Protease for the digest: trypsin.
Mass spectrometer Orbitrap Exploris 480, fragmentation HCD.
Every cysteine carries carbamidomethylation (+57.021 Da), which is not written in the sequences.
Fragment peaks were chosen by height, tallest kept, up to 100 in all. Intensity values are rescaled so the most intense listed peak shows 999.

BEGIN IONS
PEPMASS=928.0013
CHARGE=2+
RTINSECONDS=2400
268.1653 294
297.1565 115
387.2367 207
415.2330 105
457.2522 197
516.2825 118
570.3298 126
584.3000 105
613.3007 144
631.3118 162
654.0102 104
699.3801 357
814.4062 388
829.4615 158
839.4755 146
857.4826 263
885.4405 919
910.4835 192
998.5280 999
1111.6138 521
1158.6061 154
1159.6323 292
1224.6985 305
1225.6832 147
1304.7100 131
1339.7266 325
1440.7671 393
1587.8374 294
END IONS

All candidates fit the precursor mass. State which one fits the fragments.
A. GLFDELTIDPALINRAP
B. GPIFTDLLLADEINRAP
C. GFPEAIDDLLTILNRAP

B
b and y ions matched to peaks: 2 for A, 16 for B and 2 for C.

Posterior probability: 99%
Peak labels: y4 457.25, y5 570.33, y6 699.38, y7 814.41, y8 885.44, y9 998.53, y10 1111.61, y11 1224.70, y12 1339.73, y13 1440.77, y14 1587.84, b3 268.17, b4 415.23, b5 516.28, b6 631.31, b8 857.48, b6-18 613.30, b8-18 839.48, a4 387.24